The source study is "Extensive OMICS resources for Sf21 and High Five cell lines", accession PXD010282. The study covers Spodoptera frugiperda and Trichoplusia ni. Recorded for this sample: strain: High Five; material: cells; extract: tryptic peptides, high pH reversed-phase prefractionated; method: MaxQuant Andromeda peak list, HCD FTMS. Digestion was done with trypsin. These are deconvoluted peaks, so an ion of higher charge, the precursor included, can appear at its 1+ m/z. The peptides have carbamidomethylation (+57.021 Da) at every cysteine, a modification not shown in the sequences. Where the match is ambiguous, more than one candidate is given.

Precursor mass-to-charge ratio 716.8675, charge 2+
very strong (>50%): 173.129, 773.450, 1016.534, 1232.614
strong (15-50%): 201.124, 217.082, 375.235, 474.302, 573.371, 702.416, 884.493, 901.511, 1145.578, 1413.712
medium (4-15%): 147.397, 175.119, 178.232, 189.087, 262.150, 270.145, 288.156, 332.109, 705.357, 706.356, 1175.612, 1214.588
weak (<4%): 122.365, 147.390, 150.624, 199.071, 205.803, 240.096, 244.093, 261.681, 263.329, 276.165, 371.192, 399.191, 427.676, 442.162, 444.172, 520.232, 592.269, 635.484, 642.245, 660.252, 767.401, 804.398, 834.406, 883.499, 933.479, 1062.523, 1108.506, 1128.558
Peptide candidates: {"SLSEDQAEVVLSR": "confident"}
Calculated mass: 1431.7205 Da
Mass error: -0.1 ppm
Explained intensity: 84%
Cleavages seen: 11 of 12
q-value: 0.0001
Taxon: Trichoplusia ni
Residues the ladder does not order: S1-L2
Explained peaks:
mz,ion
173.129,a_2
175.119,y_1
189.087,internal SE-CO
199.071,internal SE-H2O
201.124,b_2
217.082,internal SE
244.093,internal DQ
262.150,y_2
270.145,b_3-H2O
288.156,b_3
332.109,internal SED
375.235,y_3
399.191,b_4-H2O
444.172,internal EDQA
474.302,y_4
573.371,y_5
702.416,y_6
773.450,y_7
883.499,y_8-H2O
884.493,y_8-NH3
901.511,y_8
1016.534,y_9
1128.558,y_10-NH3
1145.578,y_10
1214.588,y_11-H2O
1232.614,y_11